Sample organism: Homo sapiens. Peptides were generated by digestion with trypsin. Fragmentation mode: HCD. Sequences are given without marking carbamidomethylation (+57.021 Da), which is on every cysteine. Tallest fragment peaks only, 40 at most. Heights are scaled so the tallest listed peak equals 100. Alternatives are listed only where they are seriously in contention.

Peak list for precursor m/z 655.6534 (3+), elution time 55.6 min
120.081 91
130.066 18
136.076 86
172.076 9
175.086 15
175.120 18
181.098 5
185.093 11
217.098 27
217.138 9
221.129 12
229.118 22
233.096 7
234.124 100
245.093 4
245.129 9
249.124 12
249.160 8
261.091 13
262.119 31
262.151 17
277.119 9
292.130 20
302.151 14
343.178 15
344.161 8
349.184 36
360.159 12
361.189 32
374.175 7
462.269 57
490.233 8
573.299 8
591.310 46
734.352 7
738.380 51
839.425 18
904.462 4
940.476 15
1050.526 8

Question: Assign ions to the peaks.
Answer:
175.120 y1 +R
262.151 y2 +S
349.184 y3 +S
462.269 y4 +L
591.310 y5 +E
738.380 y6 +F
839.425 y7 +T
940.476 y8 +T
262.119 b2 +NF
361.189 b3 +V
490.233 b4 +E
734.352 b6 +ML
245.129 y2-NH3
573.299 y5-H2O
1050.526 y9-H2O
245.093 b2-NH3
343.178 b3-H2O
344.161 b3-NH3
234.124 a2
221.129 TF-CO internal
229.118 VE internal
233.096 EM-CO internal
249.124 TF internal
261.091 EM internal
277.119 FE internal
292.130 YQ internal
360.159 VEM internal
374.175 EML internal
120.081 imm F
136.076 imm Y

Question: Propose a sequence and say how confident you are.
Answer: {"NFVEMLYQTTFELSSR": "confident"}